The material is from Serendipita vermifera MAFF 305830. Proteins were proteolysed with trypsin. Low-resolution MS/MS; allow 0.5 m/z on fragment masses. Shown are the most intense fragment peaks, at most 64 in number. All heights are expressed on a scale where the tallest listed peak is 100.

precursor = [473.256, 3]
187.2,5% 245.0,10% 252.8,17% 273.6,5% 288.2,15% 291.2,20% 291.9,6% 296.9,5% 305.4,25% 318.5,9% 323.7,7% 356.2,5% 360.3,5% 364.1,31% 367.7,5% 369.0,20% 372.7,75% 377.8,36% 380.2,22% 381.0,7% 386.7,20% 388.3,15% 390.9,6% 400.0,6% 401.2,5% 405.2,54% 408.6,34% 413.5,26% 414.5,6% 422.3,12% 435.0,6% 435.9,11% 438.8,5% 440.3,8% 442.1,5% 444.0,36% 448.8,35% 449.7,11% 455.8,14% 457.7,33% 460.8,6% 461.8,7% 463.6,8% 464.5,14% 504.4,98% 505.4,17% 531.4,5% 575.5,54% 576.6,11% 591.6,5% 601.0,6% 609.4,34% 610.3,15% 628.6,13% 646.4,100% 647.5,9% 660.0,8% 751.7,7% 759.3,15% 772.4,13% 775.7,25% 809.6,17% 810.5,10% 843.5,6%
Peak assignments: y4 504.4; y4^2 252.8; y5 575.5; y5^2 288.2; y6 646.4; y6^2 323.7; y7 809.6; y7^2 405.2; y8^2 461.8; b5 609.4; b5^2 305.4; b6 772.4; b6^2 386.7; b7 843.5; b7^2 422.3; b8^2 457.7; b6-H2O^2 377.8; b7-H2O^2 413.5; b8-H2O^2 448.8; y4+i 505.4; y5+i 576.6; b5+i 610.3; y6+i 647.5; y7+i 810.5
Putative peptide: TQHEIYAAPFLK
Estimated confidence: 0.90
Chemical formula: C67H100N16O18
Bonds covered: 5 of 11
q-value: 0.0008
Neutral mass: 1416.746 Da